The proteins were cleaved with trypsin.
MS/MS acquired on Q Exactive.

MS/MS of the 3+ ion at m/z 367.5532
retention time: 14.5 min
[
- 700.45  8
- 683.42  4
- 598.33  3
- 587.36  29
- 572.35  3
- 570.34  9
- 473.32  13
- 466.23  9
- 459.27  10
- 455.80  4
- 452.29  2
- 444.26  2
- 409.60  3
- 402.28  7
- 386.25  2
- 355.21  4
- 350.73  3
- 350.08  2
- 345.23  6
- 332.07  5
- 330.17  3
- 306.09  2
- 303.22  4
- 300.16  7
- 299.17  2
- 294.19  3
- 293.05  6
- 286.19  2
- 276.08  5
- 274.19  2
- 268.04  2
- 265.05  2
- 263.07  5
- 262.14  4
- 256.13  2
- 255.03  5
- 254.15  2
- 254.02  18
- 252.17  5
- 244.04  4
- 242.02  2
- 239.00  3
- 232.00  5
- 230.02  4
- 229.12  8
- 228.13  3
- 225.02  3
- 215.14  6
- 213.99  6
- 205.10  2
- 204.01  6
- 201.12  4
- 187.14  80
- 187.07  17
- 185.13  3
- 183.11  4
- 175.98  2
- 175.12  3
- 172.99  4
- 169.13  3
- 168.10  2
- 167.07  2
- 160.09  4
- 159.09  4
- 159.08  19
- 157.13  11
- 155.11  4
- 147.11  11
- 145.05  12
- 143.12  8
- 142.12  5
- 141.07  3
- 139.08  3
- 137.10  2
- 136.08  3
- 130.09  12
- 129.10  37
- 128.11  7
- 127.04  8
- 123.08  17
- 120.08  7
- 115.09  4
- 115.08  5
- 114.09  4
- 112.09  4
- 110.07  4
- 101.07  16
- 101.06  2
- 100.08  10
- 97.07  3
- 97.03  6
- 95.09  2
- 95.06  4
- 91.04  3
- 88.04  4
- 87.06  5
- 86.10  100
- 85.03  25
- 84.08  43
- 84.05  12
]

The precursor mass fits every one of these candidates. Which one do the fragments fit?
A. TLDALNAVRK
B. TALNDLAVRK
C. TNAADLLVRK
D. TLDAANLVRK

Select A (TLDALNAVRK). Counting the matched b and y ions gives 11 for A, 4 for B, 3 for C and 8 for D.

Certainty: high, 99%
Fragment ions:
Imm-L/I 86.10
a2 187.14
Imm-K-NH3 84.08
y1-H2O 129.10
y5 587.36
y4 473.32
y1-NH3 130.09
y1 147.11
y5-NH3 570.34
y6 700.45
LDA internal 300.16
y3 402.28
b2 215.14
Imm-N 87.06
y6-NH3 683.42
Imm-D 88.04
y2 303.22
Imm-R-NH3 112.09
b3 330.17
y6^2 350.73
y5^2 294.19
y2-NH3 286.19
ALN internal 299.17
y7^2 386.25